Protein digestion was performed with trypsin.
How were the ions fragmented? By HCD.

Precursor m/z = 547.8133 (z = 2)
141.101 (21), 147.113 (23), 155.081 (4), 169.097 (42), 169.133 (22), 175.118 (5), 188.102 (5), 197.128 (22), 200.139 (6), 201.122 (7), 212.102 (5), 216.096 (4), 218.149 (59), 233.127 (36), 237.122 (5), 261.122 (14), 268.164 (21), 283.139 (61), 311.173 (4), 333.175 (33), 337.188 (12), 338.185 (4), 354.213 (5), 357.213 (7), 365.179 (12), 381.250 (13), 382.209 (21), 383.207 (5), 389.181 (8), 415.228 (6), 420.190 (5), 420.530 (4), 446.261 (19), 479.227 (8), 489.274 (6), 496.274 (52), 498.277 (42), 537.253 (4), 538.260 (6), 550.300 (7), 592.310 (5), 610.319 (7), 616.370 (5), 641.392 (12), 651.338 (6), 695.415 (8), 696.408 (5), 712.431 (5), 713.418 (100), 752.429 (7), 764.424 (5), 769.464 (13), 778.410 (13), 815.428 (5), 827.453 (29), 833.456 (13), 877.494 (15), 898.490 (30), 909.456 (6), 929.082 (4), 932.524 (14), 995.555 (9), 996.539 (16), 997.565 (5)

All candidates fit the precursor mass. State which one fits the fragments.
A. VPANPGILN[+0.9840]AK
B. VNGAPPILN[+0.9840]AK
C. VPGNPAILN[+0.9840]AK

The answer is A, VPANPGILN[+0.9840]AK.

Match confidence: 0.99
Fragment annotation: 141.101 is PA-CO internal, 147.113 is y1, 155.081 is PG internal, 169.097 is PA internal, 169.133 is a2, 197.128 is b2, 200.139 is y2-H2O, 201.122 is y2-NH3, 212.102 is NP internal, 218.149 is y2, 268.164 is b3, 283.139 is PAN internal, 333.175 is y3, 354.213 is a4, 357.213 is y7^2, 365.179 is b4-NH3, 381.250 is PGIL internal, 382.209 is b4, 446.261 is y4, 496.274 is PGILN[+0.9840] internal, 498.277 is y10^2, 550.300 is PANPGI internal, 616.370 is y6, 713.418 is y7, 827.453 is y8, 898.490 is y9, 995.555 is y10